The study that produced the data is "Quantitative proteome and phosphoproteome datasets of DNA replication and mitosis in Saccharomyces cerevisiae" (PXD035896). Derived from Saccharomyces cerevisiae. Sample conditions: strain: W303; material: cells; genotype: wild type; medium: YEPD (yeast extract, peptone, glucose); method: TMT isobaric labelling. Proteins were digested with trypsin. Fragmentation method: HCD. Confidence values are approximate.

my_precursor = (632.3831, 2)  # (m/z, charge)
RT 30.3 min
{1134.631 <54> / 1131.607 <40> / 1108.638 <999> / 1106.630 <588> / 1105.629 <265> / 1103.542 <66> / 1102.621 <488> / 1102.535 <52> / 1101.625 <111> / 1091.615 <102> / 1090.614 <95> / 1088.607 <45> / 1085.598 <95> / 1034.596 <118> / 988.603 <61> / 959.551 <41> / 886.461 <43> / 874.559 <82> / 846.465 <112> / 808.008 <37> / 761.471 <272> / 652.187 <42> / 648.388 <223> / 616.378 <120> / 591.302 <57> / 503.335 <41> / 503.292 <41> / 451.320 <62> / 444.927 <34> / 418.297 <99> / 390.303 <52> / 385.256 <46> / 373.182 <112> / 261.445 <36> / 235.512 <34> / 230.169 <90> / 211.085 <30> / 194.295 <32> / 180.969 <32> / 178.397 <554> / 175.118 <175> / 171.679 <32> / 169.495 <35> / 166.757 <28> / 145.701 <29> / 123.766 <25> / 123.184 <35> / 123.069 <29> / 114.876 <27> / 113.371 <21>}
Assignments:
175.118: y1
503.292: y4
616.378: y5
846.465: y7
418.297: b1
648.388: b3
761.471: b4
874.559: b5
988.603: b6
373.182: y3-NH3
390.303: a1
Putative IDs:
1. (tmtpro)-LTEIINTR [99%]
Molecular formula: C49[13C]7H99N13[15N]2O17
Mass error: -0.2 ppm
Matched intensity: 23%
Cleavages seen: 6 of 7
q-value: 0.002
Protein match: Glycerol-3-phosphate dehydrogenase [NAD(+)] 1 (GPD1, Q00055)
Protein positions: 82-89
Organism: Saccharomyces cerevisiae
Precursor neutral mass: 1262.752 Da